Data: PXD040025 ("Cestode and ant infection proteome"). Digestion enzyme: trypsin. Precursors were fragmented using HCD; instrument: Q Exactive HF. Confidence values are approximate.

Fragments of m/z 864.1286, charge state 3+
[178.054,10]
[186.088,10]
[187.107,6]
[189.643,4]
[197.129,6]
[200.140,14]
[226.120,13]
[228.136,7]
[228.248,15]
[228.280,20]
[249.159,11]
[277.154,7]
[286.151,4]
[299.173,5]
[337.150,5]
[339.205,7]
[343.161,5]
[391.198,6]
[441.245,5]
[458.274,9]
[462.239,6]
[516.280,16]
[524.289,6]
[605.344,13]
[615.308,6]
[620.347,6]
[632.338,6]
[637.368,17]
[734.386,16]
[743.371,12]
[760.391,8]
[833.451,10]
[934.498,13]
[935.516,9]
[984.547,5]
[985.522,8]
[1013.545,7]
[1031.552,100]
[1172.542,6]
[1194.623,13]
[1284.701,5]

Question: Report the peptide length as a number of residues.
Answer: Residues: 23.

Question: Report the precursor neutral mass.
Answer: A neutral mass of 2589.364 Da follows from (m/z − 1.00728) × 3.

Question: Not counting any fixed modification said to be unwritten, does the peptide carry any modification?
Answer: The answer is no.

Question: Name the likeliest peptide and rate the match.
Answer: LYNAGLQPQIANLYPTVEFPVSR, very strong, 99%

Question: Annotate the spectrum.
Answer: 1031.55 is y9, 637.37 is PQIANL internal, 516.28 is y9^2, 734.39 is y6, 200.14 is NL-CO internal, 934.50 is y8, 605.34 is y5, 226.12 is QP internal, 1194.62 is y10, 743.37 is b7-NH3, 249.16 is a2, 186.09 is NA internal, 833.45 is y7, 458.27 is y4, 760.39 is b7, 985.52 is b9, 228.14 is NL internal, 339.21 is LQP internal, 1013.55 is y9-H2O, 277.15 is b2, 187.11 is VS internal, 615.31 is b6-NH3, 197.13 is PV internal, 462.24 is b4, 391.20 is b3, 632.34 is b6, 299.17 is GLQ internal, 441.25 is y4-NH3